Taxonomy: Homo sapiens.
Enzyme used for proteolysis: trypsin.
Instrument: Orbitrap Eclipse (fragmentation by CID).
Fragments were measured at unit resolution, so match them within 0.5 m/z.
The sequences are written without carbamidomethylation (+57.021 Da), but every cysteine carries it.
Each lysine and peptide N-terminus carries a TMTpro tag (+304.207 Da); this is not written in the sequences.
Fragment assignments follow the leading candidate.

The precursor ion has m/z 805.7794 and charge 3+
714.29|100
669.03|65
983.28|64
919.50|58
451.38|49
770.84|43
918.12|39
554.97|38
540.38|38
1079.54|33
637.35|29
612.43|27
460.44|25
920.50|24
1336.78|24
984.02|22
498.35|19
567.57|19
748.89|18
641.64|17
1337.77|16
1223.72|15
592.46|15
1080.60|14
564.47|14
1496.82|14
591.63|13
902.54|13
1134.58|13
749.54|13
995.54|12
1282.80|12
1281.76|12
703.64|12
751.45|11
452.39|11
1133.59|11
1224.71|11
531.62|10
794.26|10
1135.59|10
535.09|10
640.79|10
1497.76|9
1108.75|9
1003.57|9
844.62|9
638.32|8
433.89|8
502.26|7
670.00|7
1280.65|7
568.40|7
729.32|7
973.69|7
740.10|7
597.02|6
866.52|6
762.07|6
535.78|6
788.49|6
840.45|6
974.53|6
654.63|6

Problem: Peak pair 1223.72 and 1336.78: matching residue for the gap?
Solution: The gap is 113.06, which matches leucine or isoleucine (L/I), residue mass 113.08.

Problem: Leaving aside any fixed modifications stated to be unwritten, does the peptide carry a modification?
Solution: No, none.

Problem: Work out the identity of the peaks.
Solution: y1+ +K 451.38, y2+ +W 637.35, y3+ +N 751.45, y5+ +PA 919.50, y5++ 460.44, y6+ +C 1079.54, y6++ 540.38, y7++ +I 597.02, y8++ +D 654.63, b5+ 866.52, b5++ 433.89, b6+ +E 995.54, b7+ +I 1108.75, b7++ 554.97, b8+ +D 1223.72, b8++ 612.43, b9+ +I 1336.78, b9++ 669.03, b10+ +C 1496.82, b10++ 748.89, b14++ 983.28, y5-NH3+ 902.54, b10-H2O++ 740.10, b11-H2O++ 788.49, y1+ 13C 452.39, y2+ 13C 638.32, y5+ 13C 920.50, y6+ 13C 1080.60, b8+ 13C 1224.71, b9+ 13C 1337.77, b10+ 13C 1497.76

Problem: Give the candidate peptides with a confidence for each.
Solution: LLTYAEIDICPANWK, confident

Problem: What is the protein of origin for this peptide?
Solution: Cyclin-Y (CCNY, Q8ND76), residues 199 to 213.

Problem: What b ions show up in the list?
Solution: b5, b6, b7, b8, b9, b10 and b14.